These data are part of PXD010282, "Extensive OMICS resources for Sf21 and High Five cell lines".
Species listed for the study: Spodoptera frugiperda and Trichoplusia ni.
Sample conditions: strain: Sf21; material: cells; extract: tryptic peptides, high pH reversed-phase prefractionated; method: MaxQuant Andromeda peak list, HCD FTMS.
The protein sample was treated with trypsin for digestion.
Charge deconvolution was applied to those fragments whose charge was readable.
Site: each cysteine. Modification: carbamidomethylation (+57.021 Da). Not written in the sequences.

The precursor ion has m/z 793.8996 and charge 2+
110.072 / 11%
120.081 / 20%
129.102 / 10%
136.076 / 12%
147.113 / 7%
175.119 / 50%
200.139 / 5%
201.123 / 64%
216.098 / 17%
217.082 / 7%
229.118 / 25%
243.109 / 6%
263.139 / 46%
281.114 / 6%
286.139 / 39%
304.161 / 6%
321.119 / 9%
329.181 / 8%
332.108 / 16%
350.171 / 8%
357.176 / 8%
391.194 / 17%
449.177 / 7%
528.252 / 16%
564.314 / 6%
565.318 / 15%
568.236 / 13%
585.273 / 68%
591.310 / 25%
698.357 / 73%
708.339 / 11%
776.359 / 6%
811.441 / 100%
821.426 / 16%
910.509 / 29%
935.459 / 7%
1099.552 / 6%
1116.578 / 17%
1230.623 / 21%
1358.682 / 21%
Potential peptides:
1. DIGSNW[Trp->Kynurenin]VILGHSER, 85%
Modified residues: oxidation to kynurenine on W6
Elemental formula: C68H107N21O23
Calculated monoisotopic mass: 1585.7849 Da
Precursor mass error: -0.1 ppm
Order not fixed by the main ion series: D1-I2, S4-W6
Peak assignments: y(1) at 175.119; y(2) at 304.161; y(3) at 391.194; y(4) at 528.252; y(5) at 585.273; y(6) at 698.357; y(7) at 811.441; y(8) at 910.509; y(12) at 1358.682; b(2) at 229.118; b(3) at 286.139; b(7) at 776.359; a(2) at 201.123; int SE at 217.082; int GSNW[Trp->Kynurenin] at 449.177; Imm-H at 110.072